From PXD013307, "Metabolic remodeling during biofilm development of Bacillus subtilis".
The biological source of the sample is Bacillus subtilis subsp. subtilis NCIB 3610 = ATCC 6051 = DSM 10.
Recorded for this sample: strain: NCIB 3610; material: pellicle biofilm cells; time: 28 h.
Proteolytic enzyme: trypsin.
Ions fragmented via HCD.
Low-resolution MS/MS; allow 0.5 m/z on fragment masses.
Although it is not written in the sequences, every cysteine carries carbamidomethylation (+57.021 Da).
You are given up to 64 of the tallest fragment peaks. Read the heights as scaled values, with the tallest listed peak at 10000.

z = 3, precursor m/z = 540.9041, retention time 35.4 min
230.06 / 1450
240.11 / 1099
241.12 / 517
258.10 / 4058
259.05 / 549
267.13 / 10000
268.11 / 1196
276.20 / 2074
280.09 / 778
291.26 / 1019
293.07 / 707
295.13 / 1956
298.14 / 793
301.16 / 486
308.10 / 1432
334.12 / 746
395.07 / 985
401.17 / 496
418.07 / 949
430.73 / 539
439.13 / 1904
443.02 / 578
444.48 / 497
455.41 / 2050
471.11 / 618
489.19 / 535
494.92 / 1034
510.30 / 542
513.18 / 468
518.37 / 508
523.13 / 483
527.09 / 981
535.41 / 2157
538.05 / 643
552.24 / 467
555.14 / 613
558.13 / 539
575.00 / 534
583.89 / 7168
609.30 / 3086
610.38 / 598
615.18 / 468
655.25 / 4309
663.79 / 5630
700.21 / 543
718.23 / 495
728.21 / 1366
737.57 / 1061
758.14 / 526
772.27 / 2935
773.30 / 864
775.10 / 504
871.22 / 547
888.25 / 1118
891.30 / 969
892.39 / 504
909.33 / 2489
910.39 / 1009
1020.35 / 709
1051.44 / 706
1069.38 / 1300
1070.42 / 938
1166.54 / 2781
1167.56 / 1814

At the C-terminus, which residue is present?
K, that is, lysine.

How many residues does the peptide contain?
12 residues.

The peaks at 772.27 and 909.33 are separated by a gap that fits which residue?
Peak-to-peak difference 137.06; matches histidine (H), residue mass 137.06.

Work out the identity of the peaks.
y2 +EK 276.20, y3 +Y 439.13, y5 +GL 609.30, y6 +Y 772.27, y7 +H 909.33, y7++ 455.41, y9 +PC 1166.54, y9++ 583.89, y10++ +C 663.79, y11++ +F 737.57, b2 +FF 295.13, y2-H2O 258.10, a2 267.13, y8++ or b8++ 535.41, y10-NH3++ or y10-H2O++ 655.25, b8 or y8 1069.38, y5 13C 610.38, y6 13C 773.30, y7 13C 910.39, y9 13C 1167.56

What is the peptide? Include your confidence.
FFCPCHYGLYEK (confidence 99%)

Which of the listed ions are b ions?
b2.